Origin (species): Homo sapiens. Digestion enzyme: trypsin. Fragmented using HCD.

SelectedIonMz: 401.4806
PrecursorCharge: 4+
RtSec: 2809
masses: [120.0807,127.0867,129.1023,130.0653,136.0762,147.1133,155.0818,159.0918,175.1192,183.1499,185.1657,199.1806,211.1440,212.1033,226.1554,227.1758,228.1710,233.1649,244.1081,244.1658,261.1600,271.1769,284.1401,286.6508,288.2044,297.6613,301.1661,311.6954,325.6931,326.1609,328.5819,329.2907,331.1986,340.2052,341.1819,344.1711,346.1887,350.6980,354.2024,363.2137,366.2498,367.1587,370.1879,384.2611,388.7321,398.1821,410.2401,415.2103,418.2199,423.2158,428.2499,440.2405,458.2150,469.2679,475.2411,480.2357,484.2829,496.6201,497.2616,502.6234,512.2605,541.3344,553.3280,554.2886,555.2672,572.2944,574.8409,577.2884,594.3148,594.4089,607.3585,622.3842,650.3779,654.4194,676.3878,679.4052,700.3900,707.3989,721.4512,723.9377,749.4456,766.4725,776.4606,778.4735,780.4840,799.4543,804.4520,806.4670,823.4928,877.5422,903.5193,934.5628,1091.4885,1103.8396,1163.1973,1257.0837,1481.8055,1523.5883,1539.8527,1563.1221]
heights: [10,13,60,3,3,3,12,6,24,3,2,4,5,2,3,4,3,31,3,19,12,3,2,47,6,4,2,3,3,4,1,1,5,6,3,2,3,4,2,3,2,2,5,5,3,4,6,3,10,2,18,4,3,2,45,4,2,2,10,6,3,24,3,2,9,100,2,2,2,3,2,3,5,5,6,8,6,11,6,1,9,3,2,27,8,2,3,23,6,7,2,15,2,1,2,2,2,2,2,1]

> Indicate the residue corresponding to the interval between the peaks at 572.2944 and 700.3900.
gap=128.0956; residue=lysine (K); residue mass=128.0950

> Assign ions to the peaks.
- 127.09: a2+
- 155.08: b2+
- 159.09: imm W
- 175.12: y1+
- 212.10: internal PGG
- 286.65: y5++
- 297.66: b5++
- 344.17: y2-NH3+
- 346.19: b6++
- 350.70: y6++
- 398.18: internal PGGW
- 418.22: y3+
- 440.24: internal PWR
- 458.22: y4-NH3+
- 475.24: y4+
- 497.26: internal GPWR
- 502.62: y13+++
- 553.33: internal WRPL
- 555.27: y5-NH3+
- 572.29: y5+
- 574.84: y10-NH3++
- 577.29: b5-NH3+
- 594.31: b5+
- 650.38: internal PWRPL
- 676.39: y11++
- 700.39: y6+
- 749.45: internal PWRPLV
- 776.46: a7+
- 799.45: y7+
- 804.45: b7+
- 903.52: b8+

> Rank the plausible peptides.
PGPWRPLVKPGGWR
Confidence in the match: almost certain, 99%

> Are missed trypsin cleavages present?
None present.

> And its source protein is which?
Eukaryotic translation initiation factor 3 subunit A (EIF3A, Q14152), residues 1166 to 1179.